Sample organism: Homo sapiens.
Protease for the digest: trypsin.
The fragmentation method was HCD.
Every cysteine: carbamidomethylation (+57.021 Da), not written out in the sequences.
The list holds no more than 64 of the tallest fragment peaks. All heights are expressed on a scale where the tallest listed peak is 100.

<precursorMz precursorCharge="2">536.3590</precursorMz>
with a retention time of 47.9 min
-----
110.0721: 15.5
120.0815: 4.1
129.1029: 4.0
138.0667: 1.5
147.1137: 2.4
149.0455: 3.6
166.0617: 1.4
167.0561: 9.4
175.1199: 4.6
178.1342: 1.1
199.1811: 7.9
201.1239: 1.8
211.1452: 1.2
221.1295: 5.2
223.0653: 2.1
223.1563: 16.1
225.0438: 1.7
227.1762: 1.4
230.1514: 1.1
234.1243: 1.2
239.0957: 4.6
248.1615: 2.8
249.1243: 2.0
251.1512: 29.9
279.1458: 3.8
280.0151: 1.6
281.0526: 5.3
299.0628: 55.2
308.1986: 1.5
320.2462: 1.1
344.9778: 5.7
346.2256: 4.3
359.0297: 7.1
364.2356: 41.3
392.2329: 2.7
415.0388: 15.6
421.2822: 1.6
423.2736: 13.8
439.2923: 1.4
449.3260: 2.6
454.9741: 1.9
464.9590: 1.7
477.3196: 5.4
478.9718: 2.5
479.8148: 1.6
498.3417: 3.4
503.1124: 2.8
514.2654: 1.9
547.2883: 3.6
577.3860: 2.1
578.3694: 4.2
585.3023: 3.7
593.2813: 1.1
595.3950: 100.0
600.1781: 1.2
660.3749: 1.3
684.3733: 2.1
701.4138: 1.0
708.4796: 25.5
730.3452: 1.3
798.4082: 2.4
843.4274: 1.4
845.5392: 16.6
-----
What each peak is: imm(H) (110.07), y1 (175.12), a2 (199.18), int(LP) (211.15), int(IH-CO) (223.16), b2 (227.18), int(IH) (251.15), int(LPP) (308.20), b3-H2O (346.23), b3 (364.24), int(LPPL) (421.28), y7++ (423.27), a4 (449.33), b4 (477.32), y8++ (479.81), y4 (498.34), y5-NH3 (578.37), y5 (595.40), y6 (708.48), y7 (845.54)
Potential peptides:
1. IIHLPPLIR: 99%
Molecular formula: C52H90N14O10; Matched intensity: 62%; Neutral mass: 1070.703 Da; Order taken from the database: P6-I8